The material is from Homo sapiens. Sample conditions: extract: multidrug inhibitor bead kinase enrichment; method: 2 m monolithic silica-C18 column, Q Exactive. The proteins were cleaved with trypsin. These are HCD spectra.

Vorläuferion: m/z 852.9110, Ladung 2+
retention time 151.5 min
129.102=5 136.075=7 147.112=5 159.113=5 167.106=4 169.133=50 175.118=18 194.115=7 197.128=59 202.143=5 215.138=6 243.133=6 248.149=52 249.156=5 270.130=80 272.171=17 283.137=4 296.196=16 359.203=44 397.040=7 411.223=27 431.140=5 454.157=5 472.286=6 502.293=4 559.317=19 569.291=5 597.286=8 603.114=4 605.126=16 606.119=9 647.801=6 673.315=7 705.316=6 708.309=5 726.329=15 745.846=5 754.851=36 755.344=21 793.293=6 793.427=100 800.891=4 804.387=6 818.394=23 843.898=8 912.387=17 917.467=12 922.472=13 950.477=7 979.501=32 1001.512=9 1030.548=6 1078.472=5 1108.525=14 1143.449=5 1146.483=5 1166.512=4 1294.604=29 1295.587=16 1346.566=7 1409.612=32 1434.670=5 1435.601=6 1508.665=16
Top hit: PVVDGEEGEPHSISPR
Probability: 0.99
Mods: none; Chemical formula: C72H113N21O27; Error: -2.4 ppm; Explained intensity: 59%; Backbone bonds with an ion: 13 of 15; Organism: Homo sapiens; Precursor neutral mass: 1703.807 Da; Stretches of unproven order: G5-E6, P10-H11
Ions assigned:
129.102=5 [unknown] 136.075=7 [unknown] 147.112=5 [unknown] 159.113=5 [unknown] 167.106=4 [unknown] 169.133=50 [a_2] 175.118=18 [y_1] 194.115=7 [unknown] 197.128=59 [b_2] 202.143=5 [unknown] 215.138=6 [unknown] 243.133=6 [unknown] 248.149=52 [unknown] 249.156=5 [unknown] 270.130=80 [unknown] 272.171=17 [y_2] 283.137=4 [unknown] 296.196=16 [b_3] 359.203=44 [y_3] 397.040=7 [unknown] 411.223=27 [b_4] 431.140=5 [DGEE internal] 454.157=5 [unknown] 472.286=6 [y_4] 502.293=4 [unknown] 559.317=19 [y_5] 569.291=5 [a_6] 597.286=8 [b_6] 603.114=4 [unknown] 605.126=16 [unknown] 606.119=9 [unknown] 647.801=6 [y_12(2+)] 673.315=7 [unknown] 705.316=6 [y_13(2+)] 708.309=5 [unknown] 726.329=15 [b_7] 745.846=5 [y_14-H2O(2+)] 754.851=36 [y_14(2+)] 755.344=21 [unknown] 793.293=6 [unknown] 793.427=100 [y_7] 800.891=4 [unknown] 804.387=6 [y_15(2+)] 818.394=23 [unknown] 843.898=8 [parent-H2O(2+)] 912.387=17 [b_9] 917.467=12 [unknown] 922.472=13 [y_8] 950.477=7 [unknown] 979.501=32 [y_9] 1001.512=9 [unknown] 1030.548=6 [unknown] 1078.472=5 [unknown] 1108.525=14 [y_10] 1143.449=5 [unknown] 1146.483=5 [unknown] 1166.512=4 [unknown] 1294.604=29 [y_12] 1295.587=16 [unknown] 1346.566=7 [unknown] 1409.612=32 [y_13] 1434.670=5 [unknown] 1435.601=6 [unknown] 1508.665=16 [unknown]